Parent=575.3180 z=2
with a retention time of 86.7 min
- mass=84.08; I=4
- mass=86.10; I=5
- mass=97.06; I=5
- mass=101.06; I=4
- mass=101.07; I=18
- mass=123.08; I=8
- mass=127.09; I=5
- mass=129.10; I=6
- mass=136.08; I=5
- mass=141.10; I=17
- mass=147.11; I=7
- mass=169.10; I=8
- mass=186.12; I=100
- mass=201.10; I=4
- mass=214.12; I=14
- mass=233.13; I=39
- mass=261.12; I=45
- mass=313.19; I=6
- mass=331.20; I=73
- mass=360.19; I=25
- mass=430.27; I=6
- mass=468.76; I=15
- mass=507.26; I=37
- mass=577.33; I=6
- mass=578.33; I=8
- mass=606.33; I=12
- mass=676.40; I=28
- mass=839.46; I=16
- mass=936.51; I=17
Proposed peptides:
#1 NVPYVFVPSK [very high, 99%]
Modified residues: none; Chemical formula: C56H84N12O14; Error: -1.3 ppm; Cleavages seen: 7 of 9; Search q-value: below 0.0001; From protein: Ribosomal protein eL8/eL30/eS12/Gadd45 domain-containing protein (CHLRE_06g249250v5, A0A2K3DLU5); Precursor neutral mass: 1148.621 Da
Ions assigned:
imm. K-NH3 84.08
y_1-H2O 129.10
imm. Y 136.08
y_1 147.11
a_2 186.12
b_2 214.12
int PY-CO 233.13
int PY 261.12
y_3-H2O 313.19
y_3 331.20
int VPY 360.19
y_4 430.27
y_8^2 468.76
int PYVF 507.26
y_5 577.33
int PYVFV 606.33
y_6 676.40
y_7 839.46
y_8 936.51

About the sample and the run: The sample comes from Chlamydomonas reinhardtii. The sample: material: soluble secretome of mating gametes; extract: SDS-PAGE gel slice, tryptic digest. Digested with trypsin. The experiment used Orbitrap Fusion as its mass spectrometer.